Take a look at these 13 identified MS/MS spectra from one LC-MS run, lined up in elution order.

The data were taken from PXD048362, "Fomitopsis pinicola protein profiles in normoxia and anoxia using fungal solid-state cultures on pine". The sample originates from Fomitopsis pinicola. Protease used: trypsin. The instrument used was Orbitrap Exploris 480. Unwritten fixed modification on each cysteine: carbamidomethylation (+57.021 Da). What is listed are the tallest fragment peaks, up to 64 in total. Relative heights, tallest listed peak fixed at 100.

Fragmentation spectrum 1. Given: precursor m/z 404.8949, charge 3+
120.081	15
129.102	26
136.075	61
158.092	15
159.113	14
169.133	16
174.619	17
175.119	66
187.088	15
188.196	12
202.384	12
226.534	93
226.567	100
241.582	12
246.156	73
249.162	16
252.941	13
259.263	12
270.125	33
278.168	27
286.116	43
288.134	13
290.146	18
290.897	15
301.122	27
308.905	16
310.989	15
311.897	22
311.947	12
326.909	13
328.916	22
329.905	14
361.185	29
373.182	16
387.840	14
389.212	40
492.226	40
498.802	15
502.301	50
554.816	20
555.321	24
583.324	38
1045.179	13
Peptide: SERPLQLVDR 99%
Cleavages seen: 7 of 9
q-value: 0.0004
Neutral mass: 1211.663 Da
Identified fragments: [(175.119, "y1"), (290.146, "y2"), (389.212, "y3"), (502.301, "y4"), (498.802, "y8²⁺"), (373.182, "b3"), (583.324, "b5"), (158.092, "y1-NH3"), (554.816, "y9-NH3²⁺"), (555.321, "y9-NH3²⁺ isotope")]

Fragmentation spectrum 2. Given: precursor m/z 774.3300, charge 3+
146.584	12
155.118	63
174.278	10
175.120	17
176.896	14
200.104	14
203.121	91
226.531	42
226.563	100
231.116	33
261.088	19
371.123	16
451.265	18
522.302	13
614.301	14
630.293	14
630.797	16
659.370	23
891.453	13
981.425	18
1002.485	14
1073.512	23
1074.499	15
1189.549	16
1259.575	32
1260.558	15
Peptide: VMESGDEDAQADANNDHAYLR 90%
Cleavages seen: 9 of 20
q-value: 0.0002
Neutral mass: 2319.968 Da
Identified fragments: [(175.120, "y1"), (451.265, "y3"), (522.302, "y4"), (659.370, "y5"), (1002.485, "y8"), (1073.512, "y9"), (1259.575, "y11"), (630.293, "y11²⁺"), (981.425, "y18²⁺"), (231.116, "b2"), (203.121, "a2"), (200.104, "int. AQ"), (261.088, "int. ME"), (630.797, "y11²⁺ isotope")]

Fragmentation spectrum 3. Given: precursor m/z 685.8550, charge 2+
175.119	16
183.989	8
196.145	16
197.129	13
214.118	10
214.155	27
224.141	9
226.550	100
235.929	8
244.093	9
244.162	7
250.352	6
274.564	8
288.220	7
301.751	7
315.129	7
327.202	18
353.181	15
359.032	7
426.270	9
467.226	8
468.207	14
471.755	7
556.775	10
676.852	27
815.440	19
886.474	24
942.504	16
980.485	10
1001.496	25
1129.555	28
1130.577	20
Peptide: QLQDAQAELQAR 90%
Cleavages seen: 5 of 11
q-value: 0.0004
Neutral mass: 1369.695 Da
Identified fragments: [(175.119, "y1"), (815.440, "y7"), (886.474, "y8"), (1001.496, "y9"), (1129.555, "y10"), (556.775, "y10-NH3²⁺"), (224.141, "b2-H2O"), (353.181, "b3-NH3"), (467.226, "b4-H2O"), (468.207, "b4-NH3"), (980.485, "b9-NH3"), (214.155, "a2"), (676.852, "precursor-H2O²⁺"), (244.093, "int. QD"), (315.129, "int. QDA")]

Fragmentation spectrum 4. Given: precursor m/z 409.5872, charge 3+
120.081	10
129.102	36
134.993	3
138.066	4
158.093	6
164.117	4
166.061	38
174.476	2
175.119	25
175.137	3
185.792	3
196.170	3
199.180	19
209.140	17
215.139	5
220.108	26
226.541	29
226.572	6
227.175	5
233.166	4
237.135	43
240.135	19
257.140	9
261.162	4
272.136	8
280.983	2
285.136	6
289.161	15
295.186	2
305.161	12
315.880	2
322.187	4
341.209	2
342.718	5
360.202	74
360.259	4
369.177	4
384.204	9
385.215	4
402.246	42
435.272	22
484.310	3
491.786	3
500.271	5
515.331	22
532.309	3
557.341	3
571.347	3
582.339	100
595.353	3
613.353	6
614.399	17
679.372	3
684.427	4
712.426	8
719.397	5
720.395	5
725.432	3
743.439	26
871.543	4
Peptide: LLEKEVILNR 99%
Cleavages seen: 9 of 9
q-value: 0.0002
Neutral mass: 1225.740 Da
Identified fragments: [(175.119, "y1"), (289.161, "y2"), (402.246, "y3"), (515.331, "y4"), (614.399, "y5"), (743.439, "y6"), (871.543, "y7"), (557.341, "y9²⁺"), (227.175, "b2"), (484.310, "b4"), (613.353, "b5"), (712.426, "b6"), (158.093, "y1-NH3"), (272.136, "y2-NH3"), (385.215, "y3-NH3"), (725.432, "y6-H2O"), (491.786, "y8-H2O²⁺"), (595.353, "b5-H2O"), (199.180, "a2"), (684.427, "a6"), (500.271, "int. LEKE")]

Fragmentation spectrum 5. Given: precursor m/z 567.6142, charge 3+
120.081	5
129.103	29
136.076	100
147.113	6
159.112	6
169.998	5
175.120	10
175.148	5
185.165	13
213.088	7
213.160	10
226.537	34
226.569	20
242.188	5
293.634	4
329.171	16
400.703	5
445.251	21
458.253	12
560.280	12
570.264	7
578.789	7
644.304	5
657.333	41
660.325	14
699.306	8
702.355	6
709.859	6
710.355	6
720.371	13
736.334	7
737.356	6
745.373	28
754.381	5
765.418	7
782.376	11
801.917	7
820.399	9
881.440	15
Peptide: KFVDEYVYPDAQAR 90%
Cleavages seen: 6 of 13
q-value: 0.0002
Neutral mass: 1699.821 Da
Identified fragments: [(175.120, "y1"), (445.251, "y4"), (560.280, "y5"), (657.333, "y6"), (329.171, "y6²⁺"), (820.399, "y7"), (782.376, "b6"), (881.440, "b7"), (754.381, "a6"), (213.088, "int. PD"), (120.081, "imm. F"), (136.076, "imm. Y")]

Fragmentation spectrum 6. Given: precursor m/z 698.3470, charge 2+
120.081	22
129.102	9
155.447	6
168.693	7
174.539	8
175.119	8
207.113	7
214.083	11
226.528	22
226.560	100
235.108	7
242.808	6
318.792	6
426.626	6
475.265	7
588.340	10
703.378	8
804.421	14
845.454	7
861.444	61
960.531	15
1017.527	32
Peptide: GSSFGVGTDIGGSVR 99%
Cleavages seen: 7 of 14
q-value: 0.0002
Neutral mass: 1394.679 Da
Identified fragments: [(175.119, "y1"), (475.265, "y5"), (588.340, "y6"), (703.378, "y7"), (804.421, "y8"), (861.444, "y9"), (1017.527, "y11"), (214.083, "b3-H2O"), (207.113, "int. SF-CO"), (235.108, "int. SF"), (120.081, "imm. F")]

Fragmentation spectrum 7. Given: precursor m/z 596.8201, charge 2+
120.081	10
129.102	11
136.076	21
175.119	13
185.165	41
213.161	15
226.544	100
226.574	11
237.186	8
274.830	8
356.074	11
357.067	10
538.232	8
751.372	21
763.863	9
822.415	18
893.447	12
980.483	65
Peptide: LVSAASIDFNR 99%
Cleavages seen: 5 of 10
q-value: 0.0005
Neutral mass: 1191.626 Da
Identified fragments: [(175.119, "y1"), (751.372, "y6"), (822.415, "y7"), (893.447, "y8"), (980.483, "y9"), (213.161, "b2"), (185.165, "a2"), (120.081, "imm. F")]

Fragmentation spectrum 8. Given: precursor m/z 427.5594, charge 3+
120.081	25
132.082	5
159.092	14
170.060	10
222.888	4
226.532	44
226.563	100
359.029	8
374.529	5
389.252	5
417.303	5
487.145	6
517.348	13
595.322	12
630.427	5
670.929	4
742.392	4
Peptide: WDSDFLTLRK 90%
Cleavages seen: 3 of 9
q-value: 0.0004
Neutral mass: 1279.656 Da
Identified fragments: [(517.348, "y4"), (630.427, "y5"), (389.252, "y6²⁺"), (120.081, "imm. F"), (159.092, "imm. W")]

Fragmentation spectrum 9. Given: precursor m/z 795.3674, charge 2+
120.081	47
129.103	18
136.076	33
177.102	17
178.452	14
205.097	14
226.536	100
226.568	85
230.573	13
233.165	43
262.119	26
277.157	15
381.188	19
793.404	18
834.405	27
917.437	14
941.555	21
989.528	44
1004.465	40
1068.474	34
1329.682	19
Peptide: GFGFISM[Oxidation]STVDEAGR 90%
Cleavages seen: 4 of 14
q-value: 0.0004
Neutral mass: 1588.720 Da
Identified fragments: [(834.405, "y8"), (1068.474, "y10"), (205.097, "b2"), (262.119, "b3"), (917.437, "y9-CH4SO"), (1004.465, "y10-CH4SO"), (177.102, "a2"), (120.081, "imm. F")]

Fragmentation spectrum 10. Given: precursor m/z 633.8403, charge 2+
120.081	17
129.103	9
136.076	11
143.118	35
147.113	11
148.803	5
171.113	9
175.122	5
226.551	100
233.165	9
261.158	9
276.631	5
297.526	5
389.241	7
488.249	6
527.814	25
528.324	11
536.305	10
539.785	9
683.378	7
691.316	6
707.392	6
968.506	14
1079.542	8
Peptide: AVQGDLFFLEK 99%
Cleavages seen: 6 of 10
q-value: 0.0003
Neutral mass: 1265.666 Da
Identified fragments: [(147.113, "y1"), (389.241, "y3"), (536.305, "y4"), (683.378, "y5"), (968.506, "y8"), (171.113, "b2"), (129.103, "y1-H2O"), (1079.542, "y9-NH3"), (539.785, "y9-H2O²⁺"), (143.118, "a2"), (120.081, "imm. F")]

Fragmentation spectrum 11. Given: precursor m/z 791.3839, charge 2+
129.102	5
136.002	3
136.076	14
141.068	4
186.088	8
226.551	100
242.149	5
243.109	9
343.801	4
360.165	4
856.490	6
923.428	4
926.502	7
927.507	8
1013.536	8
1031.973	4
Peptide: ANGYYSPLTYFASK 90%
Cleavages seen: 4 of 13
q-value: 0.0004
Neutral mass: 1580.753 Da
Identified fragments: [(926.502, "y8"), (1013.536, "y9"), (186.088, "b2"), (243.109, "b3"), (129.102, "y1-H2O"), (136.076, "imm. Y")]

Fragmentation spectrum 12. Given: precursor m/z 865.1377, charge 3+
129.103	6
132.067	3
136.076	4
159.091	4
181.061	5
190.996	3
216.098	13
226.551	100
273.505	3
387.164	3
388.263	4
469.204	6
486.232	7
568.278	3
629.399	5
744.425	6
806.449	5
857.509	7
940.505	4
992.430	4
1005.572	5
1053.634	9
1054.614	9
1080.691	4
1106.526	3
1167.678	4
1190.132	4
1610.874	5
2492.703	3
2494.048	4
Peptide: SQGNVVEVAVWEKNPVIDIGALQK 90%
Cleavages seen: 8 of 23
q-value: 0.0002
Neutral mass: 2592.391 Da
Identified fragments: [(629.399, "y6"), (744.425, "y7"), (857.509, "y8"), (1053.634, "y10"), (1167.678, "y11"), (216.098, "b2"), (387.164, "b4"), (486.232, "b5"), (129.103, "y1-H2O"), (469.204, "b5-NH3"), (568.278, "b6-NH3"), (159.091, "imm. W")]

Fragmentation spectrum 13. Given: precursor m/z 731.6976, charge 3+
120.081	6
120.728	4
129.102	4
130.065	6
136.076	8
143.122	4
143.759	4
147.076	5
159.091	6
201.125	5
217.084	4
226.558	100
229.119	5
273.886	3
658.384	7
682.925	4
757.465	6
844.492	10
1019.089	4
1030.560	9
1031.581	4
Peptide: VEFVSACNNAAWSVGEIALR 90%
Cleavages seen: 5 of 19
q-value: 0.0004
Neutral mass: 2192.071 Da
Identified fragments: [(658.384, "y6"), (757.465, "y7"), (844.492, "y8"), (1030.560, "y9"), (229.119, "b2"), (201.125, "a2"), (120.081, "imm. F"), (159.091, "imm. W")]